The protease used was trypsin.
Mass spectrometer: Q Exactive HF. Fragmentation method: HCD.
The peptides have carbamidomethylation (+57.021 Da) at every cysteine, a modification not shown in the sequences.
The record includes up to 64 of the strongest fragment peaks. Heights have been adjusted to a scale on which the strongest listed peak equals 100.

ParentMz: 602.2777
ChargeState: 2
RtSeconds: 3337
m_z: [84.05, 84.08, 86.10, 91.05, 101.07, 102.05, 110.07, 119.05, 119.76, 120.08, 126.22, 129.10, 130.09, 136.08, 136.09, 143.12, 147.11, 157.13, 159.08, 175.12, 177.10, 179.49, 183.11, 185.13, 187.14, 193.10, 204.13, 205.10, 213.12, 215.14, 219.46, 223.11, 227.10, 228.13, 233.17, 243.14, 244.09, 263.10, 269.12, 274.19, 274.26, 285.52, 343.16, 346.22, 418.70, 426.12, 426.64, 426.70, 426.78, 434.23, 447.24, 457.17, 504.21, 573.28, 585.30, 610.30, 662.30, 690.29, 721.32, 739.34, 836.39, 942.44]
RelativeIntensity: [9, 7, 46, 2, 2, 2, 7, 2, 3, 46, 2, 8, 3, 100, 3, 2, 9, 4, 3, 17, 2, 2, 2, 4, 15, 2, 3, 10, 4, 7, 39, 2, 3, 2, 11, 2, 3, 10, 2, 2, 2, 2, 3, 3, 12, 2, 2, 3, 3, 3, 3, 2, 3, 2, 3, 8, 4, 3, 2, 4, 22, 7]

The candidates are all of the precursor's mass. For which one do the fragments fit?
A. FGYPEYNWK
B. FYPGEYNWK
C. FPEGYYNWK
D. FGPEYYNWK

Pick A, FGYPEYNWK. Matched b and y ions: 7 for A, 4 for B, 3 for C and 4 for D.

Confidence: secure, 99%
Fragment assignments: y1 = 147.11, y3 = 447.24, y4 = 610.30, y5 = 739.34, y6 = 836.39, y6^2+ = 418.70, b2 = 205.10, y1-H2O = 129.10, y1-NH3 = 130.09, y5-H2O = 721.32, a2 = 177.10, int(PE) = 227.10, int(PEYN) = 504.21, int(PEYNW) = 690.29, imm. E-H2O = 84.05, imm. K-NH3 = 84.08, imm. E = 102.05, imm. F = 120.08, imm. Y = 136.08